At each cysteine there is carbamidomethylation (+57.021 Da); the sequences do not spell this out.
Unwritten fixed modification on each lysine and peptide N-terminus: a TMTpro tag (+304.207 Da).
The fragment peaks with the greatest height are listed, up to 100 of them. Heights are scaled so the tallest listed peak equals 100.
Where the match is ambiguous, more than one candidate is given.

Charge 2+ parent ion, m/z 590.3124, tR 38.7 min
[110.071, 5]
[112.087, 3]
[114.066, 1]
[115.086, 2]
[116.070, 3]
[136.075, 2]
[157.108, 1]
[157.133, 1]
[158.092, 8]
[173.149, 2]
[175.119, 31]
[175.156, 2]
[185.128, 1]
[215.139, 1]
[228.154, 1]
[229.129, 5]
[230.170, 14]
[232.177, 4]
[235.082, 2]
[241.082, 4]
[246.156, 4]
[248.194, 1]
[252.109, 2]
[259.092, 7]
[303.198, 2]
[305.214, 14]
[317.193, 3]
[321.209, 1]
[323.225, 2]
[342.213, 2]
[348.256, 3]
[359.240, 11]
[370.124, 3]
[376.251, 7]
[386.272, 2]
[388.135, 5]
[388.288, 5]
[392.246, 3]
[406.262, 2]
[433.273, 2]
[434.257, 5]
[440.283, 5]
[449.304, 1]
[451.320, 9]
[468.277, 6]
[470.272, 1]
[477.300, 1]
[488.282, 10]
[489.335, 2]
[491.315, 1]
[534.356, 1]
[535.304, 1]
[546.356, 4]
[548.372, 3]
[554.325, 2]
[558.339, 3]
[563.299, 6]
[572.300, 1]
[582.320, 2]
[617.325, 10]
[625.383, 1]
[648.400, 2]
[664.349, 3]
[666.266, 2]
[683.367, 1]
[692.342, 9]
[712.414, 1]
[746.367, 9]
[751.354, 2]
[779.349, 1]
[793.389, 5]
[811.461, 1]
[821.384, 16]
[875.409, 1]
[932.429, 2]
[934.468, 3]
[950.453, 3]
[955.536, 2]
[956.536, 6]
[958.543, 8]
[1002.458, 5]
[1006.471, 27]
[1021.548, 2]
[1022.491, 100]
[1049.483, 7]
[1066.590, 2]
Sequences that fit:
* EEEELAR	0.95
Modifications: only the fixed ones; Formula: C43[13C]7H83N11[15N]2O19; Theoretical neutral mass: 1178.6104 Da; Precursor error: -0.1 ppm; Intensity explained: 36%; Bond coverage: 6 of 6; Order not fixed by the main ion series: none
Peak labels: 112.087 imm R-NH3 | 157.108 y1-H2O | 158.092 y1-NH3 | 175.119 y1 | 229.129 y2-NH3 | 246.156 y2 | 305.214 cleaved tag | 342.213 y3-NH3 | 359.240 y3 | 370.124 internal-EEE-H2O | 388.135 internal-EEE | 406.262 a1 | 434.257 b1 | 470.272 y4-H2O | 488.282 y4 | 535.304 a2 | 563.299 b2 | 617.325 y5 | 664.349 a3 | 692.342 b3 | 746.367 y6 | 793.389 a4 | 821.384 b4 | 934.468 b5

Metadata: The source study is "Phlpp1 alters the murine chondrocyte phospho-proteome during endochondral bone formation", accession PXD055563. The sample originates from Mus musculus. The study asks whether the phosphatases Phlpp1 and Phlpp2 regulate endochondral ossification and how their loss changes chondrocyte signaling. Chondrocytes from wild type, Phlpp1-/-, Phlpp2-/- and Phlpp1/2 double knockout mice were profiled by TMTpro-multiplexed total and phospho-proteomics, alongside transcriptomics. The sample: material: chondrocytes; extract: total protein (unenriched); fraction: 10. The digesting enzyme was trypsin. Which instrument? Orbitrap Fusion Lumos.